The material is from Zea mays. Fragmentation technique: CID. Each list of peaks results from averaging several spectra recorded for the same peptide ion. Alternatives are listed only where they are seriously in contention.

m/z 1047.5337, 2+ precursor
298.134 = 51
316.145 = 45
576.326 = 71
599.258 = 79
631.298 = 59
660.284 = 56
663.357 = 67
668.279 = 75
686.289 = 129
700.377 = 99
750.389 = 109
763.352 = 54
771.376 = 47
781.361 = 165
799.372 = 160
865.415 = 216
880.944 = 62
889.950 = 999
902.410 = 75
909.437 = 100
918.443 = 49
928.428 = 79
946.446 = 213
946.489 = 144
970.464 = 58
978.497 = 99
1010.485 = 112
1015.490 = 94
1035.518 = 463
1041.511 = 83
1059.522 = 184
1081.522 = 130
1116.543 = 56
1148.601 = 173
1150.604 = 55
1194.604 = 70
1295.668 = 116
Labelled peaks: 576.33: y5, 663.36: y6, 750.39: y7, 865.42: y8, 978.50: y9, 1035.52: y10, 1148.60: y11, 1295.67: y12, 889.95: y17²⁺, 946.49: y18²⁺, 316.15: b3, 599.26: b6, 686.29: b7, 799.37: b8, 946.45: b9, 1059.52: b10, 1116.54: b11, 880.94: y17-H2O²⁺, 298.13: b3-H2O, 668.28: b7-H2O, 781.36: b8-H2O, 928.43: b9-H2O, 1041.51: b10-H2O, 771.38: a8, 918.44: a9, 631.30: int PEGSLF
Top hit: DSLPEGSLFLGLDSSTQSLK (confidence 0.99)
Mods: none
Share of listed intensity explained: 82%
Cleavages seen: 12 of 19
Order not fixed by the main ion series: D1-S2, P4-G6, T16-K20